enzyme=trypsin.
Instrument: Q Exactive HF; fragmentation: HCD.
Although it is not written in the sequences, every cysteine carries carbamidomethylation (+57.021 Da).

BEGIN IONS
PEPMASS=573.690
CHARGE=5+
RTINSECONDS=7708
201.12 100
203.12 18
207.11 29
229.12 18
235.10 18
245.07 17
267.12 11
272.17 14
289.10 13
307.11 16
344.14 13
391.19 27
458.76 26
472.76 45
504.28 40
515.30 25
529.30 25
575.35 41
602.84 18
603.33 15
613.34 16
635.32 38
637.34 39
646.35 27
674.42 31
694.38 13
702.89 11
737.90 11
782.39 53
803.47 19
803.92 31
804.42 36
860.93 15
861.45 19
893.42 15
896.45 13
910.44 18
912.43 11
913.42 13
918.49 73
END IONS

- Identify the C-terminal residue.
  Arginine (R).

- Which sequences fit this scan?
  KRQEAPPHIFSISDNAYQFMLTDR
How sure: secure, 99%

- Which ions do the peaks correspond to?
  391.19 [y3], 504.28 [y4], 635.32 [y5], 782.39 [y6], 910.44 [y7], 613.34 [b5], 472.76 [b8++], 529.30 [b9++], 602.84 [b10++], 646.35 [b11++], 702.89 [b12++], 803.92 [b14++], 860.93 [b15++], 896.45 [b16++], 893.42 [y7-NH3], 637.34 [b11-H2O++], 694.38 [b12-NH3++], 737.90 [b13-NH3++], 201.12 [internal SI], 207.11 [internal FS-CO], 235.10 [internal FS], 804.42 [b14++ 13C]

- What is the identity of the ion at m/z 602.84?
  m/z 602.84 is b10++: the first 10 residues (KRQEAPPHIF), charge 2+.